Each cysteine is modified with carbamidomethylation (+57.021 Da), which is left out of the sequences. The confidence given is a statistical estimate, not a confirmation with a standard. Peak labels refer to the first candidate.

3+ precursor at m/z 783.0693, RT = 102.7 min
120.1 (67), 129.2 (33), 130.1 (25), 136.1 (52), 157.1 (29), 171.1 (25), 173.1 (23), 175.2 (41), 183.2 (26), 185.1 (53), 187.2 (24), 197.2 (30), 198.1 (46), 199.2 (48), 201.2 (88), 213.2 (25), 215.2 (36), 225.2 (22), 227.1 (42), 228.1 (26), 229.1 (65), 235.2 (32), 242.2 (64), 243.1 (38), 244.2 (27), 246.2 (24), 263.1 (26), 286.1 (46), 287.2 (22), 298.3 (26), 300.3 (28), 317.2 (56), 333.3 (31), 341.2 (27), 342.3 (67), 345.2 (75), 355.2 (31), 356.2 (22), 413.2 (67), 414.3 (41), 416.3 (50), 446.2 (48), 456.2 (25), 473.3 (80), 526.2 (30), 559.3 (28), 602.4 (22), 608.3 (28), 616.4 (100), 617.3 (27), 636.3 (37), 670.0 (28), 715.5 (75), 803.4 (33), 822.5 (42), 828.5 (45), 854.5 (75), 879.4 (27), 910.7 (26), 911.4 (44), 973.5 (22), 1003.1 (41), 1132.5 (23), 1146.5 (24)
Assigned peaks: {"y1": 175.2, "y3": 333.3, "y4": 446.2, "y5": 559.3, "y6": 616.4, "y7": 715.5, "y8": 828.5, "b2": 198.1, "b3": 345.2, "b3^2+": 173.1, "b4": 416.3, "b5": 473.3, "b6": 636.3, "y1-H2O": 157.1, "b5-NH3": 456.2, "a3": 317.2, "a6": 608.3, "immonium F": 120.1, "immonium Y": 136.1, "y6 13C": 617.3}
Peptide call: (+26.02)-NGFAGYPVVTEDNELVGIITGR
Assignment confidence: 90%
Error: +0.2 ppm
Share of listed intensity explained: 38%
Bond coverage: 12 of 21
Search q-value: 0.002
Observed mass: 2346.186 Da

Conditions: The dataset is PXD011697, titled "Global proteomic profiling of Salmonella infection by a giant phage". The sample derives from Salmonella phage SPN3US. Experimental condition: material: cells; medium: M9CA medium with glucose. Proteins were proteolysed with trypsin. Acquisition instrument: Orbitrap Fusion Lumos. Expect fragment mass errors of up to 0.5 m/z.